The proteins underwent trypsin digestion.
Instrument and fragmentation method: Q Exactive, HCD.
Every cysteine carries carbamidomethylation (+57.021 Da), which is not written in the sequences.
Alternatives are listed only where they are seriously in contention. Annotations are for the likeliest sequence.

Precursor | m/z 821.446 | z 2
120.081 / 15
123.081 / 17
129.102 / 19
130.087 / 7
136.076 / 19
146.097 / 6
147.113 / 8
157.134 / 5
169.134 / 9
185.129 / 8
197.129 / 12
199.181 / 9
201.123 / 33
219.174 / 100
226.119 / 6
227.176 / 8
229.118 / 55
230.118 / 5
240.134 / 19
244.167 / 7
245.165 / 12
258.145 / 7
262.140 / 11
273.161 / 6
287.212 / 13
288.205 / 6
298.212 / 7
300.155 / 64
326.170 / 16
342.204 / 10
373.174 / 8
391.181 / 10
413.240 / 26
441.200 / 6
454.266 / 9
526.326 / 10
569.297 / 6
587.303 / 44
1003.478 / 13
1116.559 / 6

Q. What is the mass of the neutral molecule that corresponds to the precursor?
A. 1640.877 Da. Working: subtract the proton mass 1.00728 from the m/z, then multiply by 2.

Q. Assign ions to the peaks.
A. y2 at 262.140 | y3 at 391.181 | y5 at 587.303 | y9 at 1003.478 | y10 at 1116.559 | b2 at 229.118 | b3 at 300.155 | b4 at 413.240 | b5 at 526.326 | y3-H2O at 373.174 | y5-H2O at 569.297 | a2 at 201.123 | int. LA-CO at 157.134 | int. PV-CO at 169.134 | int. LA at 185.129 | int. PV at 197.129 | int. IL-CO at 199.181 | int. IL at 227.176 | int. EK-H2O at 240.134 | int. EK at 258.145 | int. LAI at 298.212 | int. LDP at 326.170 | int. DPVE at 441.200 | int. PVEK at 454.266

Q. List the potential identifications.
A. DLAILLGMLDPVEKD (confidence 99%)

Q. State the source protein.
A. Peroxiredoxin-6 (Prdx6, O08709), residues 109 to 123.

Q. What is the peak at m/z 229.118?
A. At m/z 229.118: b2, corresponding to the first 2 residues (DL), charge 1+.